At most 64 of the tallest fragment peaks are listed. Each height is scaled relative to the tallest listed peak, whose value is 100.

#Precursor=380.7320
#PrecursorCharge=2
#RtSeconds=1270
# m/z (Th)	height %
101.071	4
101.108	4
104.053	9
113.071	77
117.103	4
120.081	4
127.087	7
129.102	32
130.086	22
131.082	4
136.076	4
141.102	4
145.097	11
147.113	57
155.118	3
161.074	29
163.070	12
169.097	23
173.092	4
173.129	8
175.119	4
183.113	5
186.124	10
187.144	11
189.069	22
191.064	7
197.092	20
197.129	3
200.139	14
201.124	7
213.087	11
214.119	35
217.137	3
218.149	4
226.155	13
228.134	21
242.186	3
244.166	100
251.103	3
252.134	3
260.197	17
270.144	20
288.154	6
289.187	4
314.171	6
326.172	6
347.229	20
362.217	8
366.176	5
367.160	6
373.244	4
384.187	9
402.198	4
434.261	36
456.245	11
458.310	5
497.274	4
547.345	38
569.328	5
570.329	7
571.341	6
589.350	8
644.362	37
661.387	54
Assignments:
m/z 147.113: y_1+
m/z 661.387: y_6+
m/z 547.345: y_5+
m/z 644.362: y_6-NH3+
m/z 434.261: y_4+
m/z 214.119: b_2+
m/z 129.102: y_1-H2O+
m/z 130.086: y_1-NH3+
m/z 270.144: LSS-H2O internal
m/z 197.092: b_2-NH3+
m/z 347.229: y_3+
m/z 260.197: y_2+
m/z 186.124: a_2+
m/z 288.154: LSS internal
m/z 402.198: NLSS internal
m/z 101.108: Imm-K
m/z 242.186: y_2-H2O+
ID: VNLSSIK
How sure: high
Lower-ranked matches: none in contention
Mass error: +0.5 ppm
Matched intensity: 44%
Cleavages seen: 6 of 6
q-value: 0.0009
Measured neutral mass: 759.449 Da
Residues the ladder does not order: none

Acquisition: The sample was digested using trypsin. The instrument was Q Exactive HF, and the fragmentation method was HCD.